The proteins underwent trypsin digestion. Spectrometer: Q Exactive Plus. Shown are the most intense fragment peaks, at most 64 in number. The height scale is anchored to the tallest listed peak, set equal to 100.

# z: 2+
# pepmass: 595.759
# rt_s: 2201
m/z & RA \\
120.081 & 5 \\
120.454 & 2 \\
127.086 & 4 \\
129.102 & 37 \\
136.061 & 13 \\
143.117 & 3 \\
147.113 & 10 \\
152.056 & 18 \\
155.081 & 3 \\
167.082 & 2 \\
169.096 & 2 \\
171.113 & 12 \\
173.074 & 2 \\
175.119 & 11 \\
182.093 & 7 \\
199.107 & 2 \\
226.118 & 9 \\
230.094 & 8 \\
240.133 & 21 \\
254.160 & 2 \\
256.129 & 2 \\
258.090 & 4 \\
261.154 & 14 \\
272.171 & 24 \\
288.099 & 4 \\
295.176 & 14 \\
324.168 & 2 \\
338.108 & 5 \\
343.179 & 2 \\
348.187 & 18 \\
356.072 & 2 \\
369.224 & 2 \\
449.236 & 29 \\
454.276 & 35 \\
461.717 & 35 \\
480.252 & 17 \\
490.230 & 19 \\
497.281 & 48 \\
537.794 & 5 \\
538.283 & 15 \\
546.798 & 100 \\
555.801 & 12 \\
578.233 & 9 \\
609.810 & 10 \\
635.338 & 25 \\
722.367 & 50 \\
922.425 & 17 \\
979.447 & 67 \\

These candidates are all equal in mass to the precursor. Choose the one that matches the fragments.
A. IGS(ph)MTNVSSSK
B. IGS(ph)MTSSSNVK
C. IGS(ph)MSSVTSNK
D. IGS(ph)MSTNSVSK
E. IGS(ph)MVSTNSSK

Option C. b and y ions matched in the spectrum: 4 for A, 4 for B, 8 for C, 5 for D and 4 for E.

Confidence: 99%
Peak labels: y1-H2O 129.10; a2 143.12; y1 147.11; b2 171.11; b3-H3PO4 240.13; y2 261.15; b3 338.11; y3 348.19; y4 449.24; y9-H3PO4^2 461.72; y10-H3PO4^2 490.23; y6 635.34; y7 722.37; y9-H3PO4 922.43; y10-H3PO4 979.45